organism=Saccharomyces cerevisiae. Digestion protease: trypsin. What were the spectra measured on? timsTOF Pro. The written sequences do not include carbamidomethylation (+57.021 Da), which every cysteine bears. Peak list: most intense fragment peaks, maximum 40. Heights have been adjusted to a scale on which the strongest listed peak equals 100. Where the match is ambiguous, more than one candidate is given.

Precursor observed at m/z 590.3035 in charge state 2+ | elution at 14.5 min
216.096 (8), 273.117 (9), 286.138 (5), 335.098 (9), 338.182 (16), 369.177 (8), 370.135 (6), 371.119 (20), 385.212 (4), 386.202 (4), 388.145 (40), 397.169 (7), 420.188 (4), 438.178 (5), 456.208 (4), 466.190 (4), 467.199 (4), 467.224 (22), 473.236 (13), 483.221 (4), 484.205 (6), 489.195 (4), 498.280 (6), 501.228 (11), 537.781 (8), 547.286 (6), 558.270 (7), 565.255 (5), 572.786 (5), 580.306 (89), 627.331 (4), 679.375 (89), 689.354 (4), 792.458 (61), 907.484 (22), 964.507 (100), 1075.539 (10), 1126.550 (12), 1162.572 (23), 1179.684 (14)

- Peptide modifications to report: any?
  No, none to report.

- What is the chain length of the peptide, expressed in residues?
  Residues: 10.

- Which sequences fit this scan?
  SQGDIVLEYR
Certainty: 99%

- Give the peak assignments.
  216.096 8 b2
273.117 9 b3
286.138 5 GDI internal
335.098 9 ?
338.182 16 y2
369.177 8 ?
370.135 6 b4-H2O
371.119 20 b4-NH3
385.212 4 ?
386.202 4 ?
388.145 40 b4
397.169 7 ?
420.188 4 ?
438.178 5 ?
456.208 4 ?
466.190 4 ?
467.199 4 ?
467.224 22 y3
473.236 13 a5
483.221 4 b5-H2O
484.205 6 b5-NH3
489.195 4 ?
498.280 6 ?
501.228 11 b5
537.781 8 y9-H2O^2
547.286 6 ?
558.270 7 ?
565.255 5 ?
572.786 5 ?
580.306 89 y4
627.331 4 ?
679.375 89 y5
689.354 4 ?
792.458 61 y6
907.484 22 y7
964.507 100 y8
1075.539 10 y9-NH3
1126.550 12 ?
1162.572 23 ?
1179.684 14 ?

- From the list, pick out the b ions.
  b2, b3, b4 and b5.

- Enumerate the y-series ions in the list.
  y2, y3, y4, y5, y6, y7 and y8.

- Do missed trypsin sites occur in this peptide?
  None were missed.